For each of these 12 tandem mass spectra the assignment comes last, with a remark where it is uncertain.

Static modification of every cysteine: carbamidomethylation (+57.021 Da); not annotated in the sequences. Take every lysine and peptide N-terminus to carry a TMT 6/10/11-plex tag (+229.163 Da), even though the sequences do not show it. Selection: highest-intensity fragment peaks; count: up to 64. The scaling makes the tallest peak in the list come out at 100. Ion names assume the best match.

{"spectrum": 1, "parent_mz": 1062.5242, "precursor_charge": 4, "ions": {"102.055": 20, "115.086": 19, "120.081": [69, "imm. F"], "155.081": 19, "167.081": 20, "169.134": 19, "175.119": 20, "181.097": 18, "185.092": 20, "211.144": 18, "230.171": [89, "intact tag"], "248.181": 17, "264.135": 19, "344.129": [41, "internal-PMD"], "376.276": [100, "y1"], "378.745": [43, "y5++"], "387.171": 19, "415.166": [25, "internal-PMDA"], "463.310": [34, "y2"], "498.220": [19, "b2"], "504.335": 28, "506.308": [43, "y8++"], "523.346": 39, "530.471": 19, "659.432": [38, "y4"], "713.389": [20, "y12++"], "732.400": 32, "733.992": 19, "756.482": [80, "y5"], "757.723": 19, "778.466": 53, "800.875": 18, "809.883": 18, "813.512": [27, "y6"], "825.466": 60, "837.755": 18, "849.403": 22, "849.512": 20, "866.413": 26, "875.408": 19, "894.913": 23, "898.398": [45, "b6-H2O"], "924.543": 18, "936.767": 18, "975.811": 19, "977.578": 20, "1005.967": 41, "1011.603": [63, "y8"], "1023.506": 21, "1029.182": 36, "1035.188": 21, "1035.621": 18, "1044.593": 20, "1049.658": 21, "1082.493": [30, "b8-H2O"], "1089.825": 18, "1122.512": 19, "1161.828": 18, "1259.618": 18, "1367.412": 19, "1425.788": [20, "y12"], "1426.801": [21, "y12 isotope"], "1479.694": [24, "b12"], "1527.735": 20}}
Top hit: TS(ph)PSSFPSPGPQPSGPSWTATFDPVPMDAPTGPPVSK - 0.75 / TSPS(ph)SFPSPGPQPSGPSWTATFDPVPMDAPTGPPVSK - 0.05 / T(ph)SPSSFPSPGPQPSGPSWTATFDPVPMDAPTGPPVSK - 0.05
Protein: Protein phosphatase 6, regulatory subunit 1 (Ppp6r1, A0ABK0LTU6)

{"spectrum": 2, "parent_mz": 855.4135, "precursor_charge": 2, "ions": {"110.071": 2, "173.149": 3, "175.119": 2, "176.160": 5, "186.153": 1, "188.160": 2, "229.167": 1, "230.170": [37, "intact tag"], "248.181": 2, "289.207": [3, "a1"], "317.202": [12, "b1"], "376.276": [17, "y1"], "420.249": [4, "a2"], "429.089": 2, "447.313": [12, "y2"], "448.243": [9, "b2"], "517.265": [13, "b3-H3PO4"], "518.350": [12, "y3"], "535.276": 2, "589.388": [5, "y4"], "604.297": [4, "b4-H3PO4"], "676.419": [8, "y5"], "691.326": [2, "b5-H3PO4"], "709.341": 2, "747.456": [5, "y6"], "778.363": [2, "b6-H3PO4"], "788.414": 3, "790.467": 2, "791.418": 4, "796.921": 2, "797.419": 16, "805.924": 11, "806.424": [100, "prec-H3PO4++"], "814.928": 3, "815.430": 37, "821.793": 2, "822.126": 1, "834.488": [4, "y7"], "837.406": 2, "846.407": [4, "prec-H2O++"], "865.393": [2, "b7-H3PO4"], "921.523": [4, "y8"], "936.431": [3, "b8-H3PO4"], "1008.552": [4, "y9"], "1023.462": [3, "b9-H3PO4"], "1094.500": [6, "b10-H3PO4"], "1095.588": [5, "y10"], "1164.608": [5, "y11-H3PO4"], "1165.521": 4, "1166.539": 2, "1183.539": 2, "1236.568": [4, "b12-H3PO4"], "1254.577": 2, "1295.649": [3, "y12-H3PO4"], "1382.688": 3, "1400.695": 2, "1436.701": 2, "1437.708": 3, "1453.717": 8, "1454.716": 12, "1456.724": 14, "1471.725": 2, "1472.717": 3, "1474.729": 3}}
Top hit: SMS(ph)SSSSASAAAK - 0.75 / SMSS(ph)SSSASAAAK - 0.20
Protein: Hydroxyacyl-coenzyme A dehydrogenase, mitochondrial (Hadh, Q9WVK7)

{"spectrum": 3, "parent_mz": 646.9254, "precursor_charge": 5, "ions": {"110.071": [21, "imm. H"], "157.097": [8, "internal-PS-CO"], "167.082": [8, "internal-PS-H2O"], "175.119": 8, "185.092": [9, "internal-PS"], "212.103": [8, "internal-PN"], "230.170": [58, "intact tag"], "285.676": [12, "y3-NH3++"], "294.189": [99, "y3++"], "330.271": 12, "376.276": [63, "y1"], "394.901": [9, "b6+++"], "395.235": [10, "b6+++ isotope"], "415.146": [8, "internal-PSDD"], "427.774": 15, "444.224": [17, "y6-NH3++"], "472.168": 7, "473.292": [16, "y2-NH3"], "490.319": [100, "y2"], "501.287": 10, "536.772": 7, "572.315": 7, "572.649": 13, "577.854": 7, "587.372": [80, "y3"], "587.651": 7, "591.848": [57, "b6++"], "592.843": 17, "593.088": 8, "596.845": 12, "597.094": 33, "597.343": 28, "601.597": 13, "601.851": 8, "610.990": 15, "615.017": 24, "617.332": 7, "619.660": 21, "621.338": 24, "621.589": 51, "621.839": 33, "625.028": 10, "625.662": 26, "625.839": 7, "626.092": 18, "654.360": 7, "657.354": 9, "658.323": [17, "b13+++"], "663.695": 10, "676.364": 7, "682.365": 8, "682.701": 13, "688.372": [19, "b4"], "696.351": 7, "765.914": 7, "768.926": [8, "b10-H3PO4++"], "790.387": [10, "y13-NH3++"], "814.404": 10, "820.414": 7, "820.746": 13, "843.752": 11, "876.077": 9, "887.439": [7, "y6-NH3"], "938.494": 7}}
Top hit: DLTEHKPS(ph)TSSHNLGPSDDSPNK - 0.30 / DLTEHKPSTS(ph)SHNLGPSDDSPNK - 0.25 / DLTEHKPSTSSHNLGPSDDS(ph)PNK - 0.15 / DLTEHKPST(ph)SSHNLGPSDDSPNK - 0.10

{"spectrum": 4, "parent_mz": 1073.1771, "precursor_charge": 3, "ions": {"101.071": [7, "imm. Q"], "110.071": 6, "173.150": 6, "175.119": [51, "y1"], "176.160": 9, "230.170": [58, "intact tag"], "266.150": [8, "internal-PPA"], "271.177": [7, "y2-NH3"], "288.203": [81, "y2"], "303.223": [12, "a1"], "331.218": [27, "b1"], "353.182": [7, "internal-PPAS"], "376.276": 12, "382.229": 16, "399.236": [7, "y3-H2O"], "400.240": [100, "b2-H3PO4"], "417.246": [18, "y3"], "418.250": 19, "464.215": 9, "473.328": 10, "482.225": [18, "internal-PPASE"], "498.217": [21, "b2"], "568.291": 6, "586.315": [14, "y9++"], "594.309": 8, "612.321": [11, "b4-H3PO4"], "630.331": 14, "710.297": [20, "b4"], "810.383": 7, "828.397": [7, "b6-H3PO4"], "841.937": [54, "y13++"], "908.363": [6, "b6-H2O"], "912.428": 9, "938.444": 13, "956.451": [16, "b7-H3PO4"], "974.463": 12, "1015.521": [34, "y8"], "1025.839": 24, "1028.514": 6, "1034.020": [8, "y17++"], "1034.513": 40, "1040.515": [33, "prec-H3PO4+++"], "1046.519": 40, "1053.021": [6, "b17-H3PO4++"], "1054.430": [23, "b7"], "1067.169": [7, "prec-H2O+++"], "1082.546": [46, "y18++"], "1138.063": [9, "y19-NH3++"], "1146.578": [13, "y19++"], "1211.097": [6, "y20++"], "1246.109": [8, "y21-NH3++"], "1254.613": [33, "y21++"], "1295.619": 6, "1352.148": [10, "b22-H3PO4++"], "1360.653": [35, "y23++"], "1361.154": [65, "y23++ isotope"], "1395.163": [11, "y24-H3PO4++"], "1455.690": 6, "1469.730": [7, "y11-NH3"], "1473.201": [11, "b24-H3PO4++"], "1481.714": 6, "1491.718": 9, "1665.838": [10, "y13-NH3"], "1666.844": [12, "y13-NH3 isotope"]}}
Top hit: TS(ph)PDSEQPPASEPVWERPWSVEEIR - 0.99
Theoretical neutral mass: 3216.4968 Da; Intensity explained: 76%

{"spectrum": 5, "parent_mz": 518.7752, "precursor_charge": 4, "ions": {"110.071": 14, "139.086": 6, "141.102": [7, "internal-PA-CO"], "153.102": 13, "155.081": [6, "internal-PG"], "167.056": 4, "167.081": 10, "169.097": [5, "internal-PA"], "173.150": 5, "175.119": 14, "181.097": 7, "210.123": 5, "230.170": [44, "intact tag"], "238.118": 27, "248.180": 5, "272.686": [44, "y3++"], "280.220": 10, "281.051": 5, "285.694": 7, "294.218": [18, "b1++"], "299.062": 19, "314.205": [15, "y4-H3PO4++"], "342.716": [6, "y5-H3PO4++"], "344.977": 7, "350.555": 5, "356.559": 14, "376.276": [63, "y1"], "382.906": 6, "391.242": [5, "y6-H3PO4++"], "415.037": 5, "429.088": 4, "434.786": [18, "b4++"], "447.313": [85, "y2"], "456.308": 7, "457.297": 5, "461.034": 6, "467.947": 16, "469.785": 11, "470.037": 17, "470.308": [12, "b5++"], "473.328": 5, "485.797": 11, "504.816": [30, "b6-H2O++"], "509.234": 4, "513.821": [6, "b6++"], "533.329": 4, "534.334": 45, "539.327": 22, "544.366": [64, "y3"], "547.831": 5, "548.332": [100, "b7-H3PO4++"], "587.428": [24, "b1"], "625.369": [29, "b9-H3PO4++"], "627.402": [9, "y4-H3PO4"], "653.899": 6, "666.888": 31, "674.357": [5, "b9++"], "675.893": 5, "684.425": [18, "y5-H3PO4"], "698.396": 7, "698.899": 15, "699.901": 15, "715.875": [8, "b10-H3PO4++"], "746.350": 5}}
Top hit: KPPSASS(ph)PGT(ph)PAK - 0.65 / KPPSAS(ph)SPGT(ph)PAK - 0.30

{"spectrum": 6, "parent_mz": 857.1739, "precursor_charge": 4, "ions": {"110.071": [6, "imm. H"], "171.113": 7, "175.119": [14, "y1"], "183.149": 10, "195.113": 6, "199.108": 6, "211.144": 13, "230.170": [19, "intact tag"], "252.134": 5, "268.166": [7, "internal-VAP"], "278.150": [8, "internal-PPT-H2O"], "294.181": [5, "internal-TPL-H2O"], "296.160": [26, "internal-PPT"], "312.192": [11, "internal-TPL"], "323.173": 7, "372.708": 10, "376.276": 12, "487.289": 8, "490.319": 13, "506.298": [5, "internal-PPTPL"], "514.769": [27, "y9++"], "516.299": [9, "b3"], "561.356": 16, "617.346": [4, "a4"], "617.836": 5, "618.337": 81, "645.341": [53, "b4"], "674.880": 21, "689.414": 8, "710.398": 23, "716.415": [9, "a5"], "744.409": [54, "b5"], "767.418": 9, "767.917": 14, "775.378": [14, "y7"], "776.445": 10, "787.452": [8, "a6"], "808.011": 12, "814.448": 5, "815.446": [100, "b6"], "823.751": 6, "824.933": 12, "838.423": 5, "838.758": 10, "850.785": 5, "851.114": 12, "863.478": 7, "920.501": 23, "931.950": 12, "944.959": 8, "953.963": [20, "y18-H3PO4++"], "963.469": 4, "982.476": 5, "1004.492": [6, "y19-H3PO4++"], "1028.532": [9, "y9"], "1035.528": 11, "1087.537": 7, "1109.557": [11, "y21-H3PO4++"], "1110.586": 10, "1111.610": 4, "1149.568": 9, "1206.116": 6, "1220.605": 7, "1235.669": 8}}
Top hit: GTQEVAPPTPLTPTSHTANTS(ph)PRPVSGMER - 0.60 / GTQEVAPPTPLTPTS(ph)HTANTSPRPVSGMER - 0.10 / GTQEVAPPTPLTPT(ph)SHTANTSPRPVSGMER - 0.05

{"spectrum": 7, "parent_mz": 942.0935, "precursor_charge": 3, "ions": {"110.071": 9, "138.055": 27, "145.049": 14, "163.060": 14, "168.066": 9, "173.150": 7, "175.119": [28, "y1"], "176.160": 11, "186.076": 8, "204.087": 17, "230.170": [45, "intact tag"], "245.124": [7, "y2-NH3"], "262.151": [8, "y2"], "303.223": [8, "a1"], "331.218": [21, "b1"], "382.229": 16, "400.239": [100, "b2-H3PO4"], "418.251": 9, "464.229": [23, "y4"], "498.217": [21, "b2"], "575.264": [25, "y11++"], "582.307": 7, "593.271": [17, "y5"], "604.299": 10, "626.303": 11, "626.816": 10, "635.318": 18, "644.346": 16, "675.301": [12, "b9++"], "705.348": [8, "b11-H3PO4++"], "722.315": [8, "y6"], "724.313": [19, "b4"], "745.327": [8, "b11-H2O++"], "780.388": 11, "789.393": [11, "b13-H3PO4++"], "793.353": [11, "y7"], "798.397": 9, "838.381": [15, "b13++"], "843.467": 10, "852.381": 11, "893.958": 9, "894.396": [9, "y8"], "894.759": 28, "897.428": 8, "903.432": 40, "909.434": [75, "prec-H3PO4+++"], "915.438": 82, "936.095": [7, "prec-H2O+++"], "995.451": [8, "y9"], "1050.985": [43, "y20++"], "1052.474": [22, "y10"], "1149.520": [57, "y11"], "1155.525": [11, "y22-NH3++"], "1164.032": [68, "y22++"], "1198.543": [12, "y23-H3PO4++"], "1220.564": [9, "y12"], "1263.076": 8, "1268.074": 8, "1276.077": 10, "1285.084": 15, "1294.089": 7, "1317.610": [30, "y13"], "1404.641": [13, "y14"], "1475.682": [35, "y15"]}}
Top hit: TS(ph)PEPQREDASPAPGTTAEEAMSR - 0.99
Theoretical neutral mass: 2823.2585 Da; Intensity explained: 63%

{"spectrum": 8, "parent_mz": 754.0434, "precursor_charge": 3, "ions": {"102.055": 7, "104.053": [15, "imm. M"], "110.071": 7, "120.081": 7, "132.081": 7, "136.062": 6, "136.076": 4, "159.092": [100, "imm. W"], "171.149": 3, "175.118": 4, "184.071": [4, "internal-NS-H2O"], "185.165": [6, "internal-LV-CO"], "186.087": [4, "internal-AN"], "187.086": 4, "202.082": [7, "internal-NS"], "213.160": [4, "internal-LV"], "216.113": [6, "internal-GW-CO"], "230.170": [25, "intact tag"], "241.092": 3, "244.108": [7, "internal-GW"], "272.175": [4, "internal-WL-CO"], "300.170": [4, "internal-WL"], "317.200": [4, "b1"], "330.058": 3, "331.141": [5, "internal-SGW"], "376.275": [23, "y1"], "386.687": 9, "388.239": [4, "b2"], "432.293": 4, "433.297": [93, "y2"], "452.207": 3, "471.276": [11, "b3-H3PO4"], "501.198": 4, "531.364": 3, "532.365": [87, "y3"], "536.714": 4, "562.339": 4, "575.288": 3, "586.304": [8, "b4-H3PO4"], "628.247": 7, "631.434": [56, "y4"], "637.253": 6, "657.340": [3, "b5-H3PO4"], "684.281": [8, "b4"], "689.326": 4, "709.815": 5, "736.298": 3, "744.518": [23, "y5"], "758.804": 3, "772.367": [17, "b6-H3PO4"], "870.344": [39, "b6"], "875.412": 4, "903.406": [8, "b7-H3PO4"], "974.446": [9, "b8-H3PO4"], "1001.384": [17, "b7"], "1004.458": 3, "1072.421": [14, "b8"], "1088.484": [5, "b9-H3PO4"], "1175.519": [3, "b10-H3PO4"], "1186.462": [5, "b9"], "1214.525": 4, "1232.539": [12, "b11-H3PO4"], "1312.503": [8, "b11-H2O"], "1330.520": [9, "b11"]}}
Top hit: SAT(ph)DADMANSGWLVVGK - 0.95
Theoretical neutral mass: 2259.1012 Da; Intensity explained: 84%; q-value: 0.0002; Protein: Golgi brefeldin A resistant guanine nucleotide exchange factor 1 (Gbf1, F1M8X9)

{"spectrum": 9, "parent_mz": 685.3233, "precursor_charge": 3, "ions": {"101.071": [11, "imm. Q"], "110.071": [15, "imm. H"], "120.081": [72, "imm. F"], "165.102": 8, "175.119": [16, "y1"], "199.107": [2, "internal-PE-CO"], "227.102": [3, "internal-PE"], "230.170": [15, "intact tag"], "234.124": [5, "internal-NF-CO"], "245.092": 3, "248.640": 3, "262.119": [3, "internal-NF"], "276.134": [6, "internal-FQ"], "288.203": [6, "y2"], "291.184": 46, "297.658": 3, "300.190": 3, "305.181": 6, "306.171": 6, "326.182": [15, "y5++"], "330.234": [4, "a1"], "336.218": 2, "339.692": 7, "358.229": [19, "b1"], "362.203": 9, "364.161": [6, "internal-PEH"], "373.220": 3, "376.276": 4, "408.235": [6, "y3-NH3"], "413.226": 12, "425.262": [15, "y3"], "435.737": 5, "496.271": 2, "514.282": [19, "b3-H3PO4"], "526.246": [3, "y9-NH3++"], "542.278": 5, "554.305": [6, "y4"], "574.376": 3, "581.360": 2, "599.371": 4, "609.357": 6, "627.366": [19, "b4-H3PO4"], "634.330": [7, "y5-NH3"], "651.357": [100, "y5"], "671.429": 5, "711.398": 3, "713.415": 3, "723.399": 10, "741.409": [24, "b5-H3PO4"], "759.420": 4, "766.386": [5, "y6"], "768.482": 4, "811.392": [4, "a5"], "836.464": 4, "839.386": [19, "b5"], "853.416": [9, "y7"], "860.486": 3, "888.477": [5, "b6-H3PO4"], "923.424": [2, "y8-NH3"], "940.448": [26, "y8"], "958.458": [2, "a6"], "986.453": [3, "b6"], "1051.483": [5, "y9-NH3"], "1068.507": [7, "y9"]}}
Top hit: QSS(ph)LNFQSSDPEHIR - 0.65 / QS(ph)SLNFQSSDPEHIR - 0.35

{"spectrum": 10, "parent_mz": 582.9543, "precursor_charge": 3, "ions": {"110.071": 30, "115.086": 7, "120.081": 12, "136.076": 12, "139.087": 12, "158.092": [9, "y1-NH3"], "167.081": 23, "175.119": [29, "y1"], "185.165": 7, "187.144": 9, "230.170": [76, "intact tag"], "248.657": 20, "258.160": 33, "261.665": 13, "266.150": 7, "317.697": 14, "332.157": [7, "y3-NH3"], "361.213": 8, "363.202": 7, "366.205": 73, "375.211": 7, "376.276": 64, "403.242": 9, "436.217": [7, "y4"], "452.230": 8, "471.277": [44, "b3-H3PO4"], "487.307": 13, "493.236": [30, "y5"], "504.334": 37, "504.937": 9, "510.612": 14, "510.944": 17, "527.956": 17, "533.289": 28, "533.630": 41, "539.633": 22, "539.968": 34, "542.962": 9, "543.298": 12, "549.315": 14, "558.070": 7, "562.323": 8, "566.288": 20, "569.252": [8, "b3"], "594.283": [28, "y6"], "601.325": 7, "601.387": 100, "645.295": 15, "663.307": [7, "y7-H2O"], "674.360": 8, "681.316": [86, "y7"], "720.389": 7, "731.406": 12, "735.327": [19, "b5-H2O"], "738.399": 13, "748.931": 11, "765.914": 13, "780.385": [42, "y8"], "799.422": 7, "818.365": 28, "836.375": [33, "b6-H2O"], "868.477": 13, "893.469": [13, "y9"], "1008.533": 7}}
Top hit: ATS(ph)PSTLVSTGSSSR - 0.80 / AT(ph)SPSTLVSTGSSSR - 0.20
Protein: Microtubule-associated protein 4 (Map4, Q5M7W5)

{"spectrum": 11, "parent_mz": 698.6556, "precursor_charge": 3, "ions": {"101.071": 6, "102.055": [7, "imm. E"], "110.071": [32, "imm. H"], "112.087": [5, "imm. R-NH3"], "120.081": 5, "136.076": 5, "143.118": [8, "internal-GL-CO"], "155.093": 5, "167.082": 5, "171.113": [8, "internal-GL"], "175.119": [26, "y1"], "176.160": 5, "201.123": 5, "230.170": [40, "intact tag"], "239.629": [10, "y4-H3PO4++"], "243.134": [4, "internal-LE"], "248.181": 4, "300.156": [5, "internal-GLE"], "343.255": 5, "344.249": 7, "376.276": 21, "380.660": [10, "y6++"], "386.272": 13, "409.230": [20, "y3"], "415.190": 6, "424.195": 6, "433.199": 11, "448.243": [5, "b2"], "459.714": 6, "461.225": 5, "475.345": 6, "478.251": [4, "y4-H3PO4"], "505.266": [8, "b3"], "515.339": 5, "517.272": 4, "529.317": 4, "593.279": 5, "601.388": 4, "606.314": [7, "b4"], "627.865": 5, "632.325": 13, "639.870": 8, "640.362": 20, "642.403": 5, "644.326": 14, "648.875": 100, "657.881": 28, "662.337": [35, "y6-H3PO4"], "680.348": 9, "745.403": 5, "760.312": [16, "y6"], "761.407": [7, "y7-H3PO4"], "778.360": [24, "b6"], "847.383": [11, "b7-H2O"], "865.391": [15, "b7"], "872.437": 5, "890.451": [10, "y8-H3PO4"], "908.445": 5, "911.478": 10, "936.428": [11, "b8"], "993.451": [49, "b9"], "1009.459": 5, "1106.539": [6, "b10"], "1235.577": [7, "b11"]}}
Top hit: SMGTGDSAGLEVPSS(ph)PHR - 0.98
Theoretical neutral mass: 2092.9452 Da; Intensity explained: 51%

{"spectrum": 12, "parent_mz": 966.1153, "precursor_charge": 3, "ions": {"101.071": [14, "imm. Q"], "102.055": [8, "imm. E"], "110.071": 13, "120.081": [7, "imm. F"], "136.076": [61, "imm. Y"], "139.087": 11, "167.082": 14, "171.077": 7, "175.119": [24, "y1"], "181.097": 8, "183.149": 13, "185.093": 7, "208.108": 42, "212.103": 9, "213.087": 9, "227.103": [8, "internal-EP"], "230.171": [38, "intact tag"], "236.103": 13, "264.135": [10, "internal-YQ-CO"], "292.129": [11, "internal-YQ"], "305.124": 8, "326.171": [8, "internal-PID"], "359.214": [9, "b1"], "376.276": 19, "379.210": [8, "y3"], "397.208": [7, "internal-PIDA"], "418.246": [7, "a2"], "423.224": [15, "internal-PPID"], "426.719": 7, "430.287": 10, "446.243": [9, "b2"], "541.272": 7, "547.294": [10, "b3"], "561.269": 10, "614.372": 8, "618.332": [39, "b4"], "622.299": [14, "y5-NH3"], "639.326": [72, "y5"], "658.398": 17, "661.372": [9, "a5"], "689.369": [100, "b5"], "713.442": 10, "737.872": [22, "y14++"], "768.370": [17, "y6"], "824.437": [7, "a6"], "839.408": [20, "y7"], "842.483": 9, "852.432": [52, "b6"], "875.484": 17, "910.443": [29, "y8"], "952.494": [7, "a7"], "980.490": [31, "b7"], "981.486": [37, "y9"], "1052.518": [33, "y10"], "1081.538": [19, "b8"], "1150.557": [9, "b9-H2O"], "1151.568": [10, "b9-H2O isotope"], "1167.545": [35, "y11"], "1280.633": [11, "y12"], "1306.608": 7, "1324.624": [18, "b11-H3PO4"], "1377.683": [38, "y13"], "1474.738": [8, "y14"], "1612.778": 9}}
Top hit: ESTAAYQTSSS(ph)PPIDAAAAEPYGFR - 0.70 / ESTAAYQTSS(ph)SPPIDAAAAEPYGFR - 0.15 / ESTAAYQTS(ph)SSPPIDAAAAEPYGFR - 0.15
Protein: Microtubule-associated protein 1B (Map1b, P15205)

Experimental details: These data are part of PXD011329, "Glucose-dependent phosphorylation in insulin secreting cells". The biological source of the sample is Rattus norvegicus. The protease here was trypsin. Tandem mass spectra were obtained on LTQ Orbitrap Elite.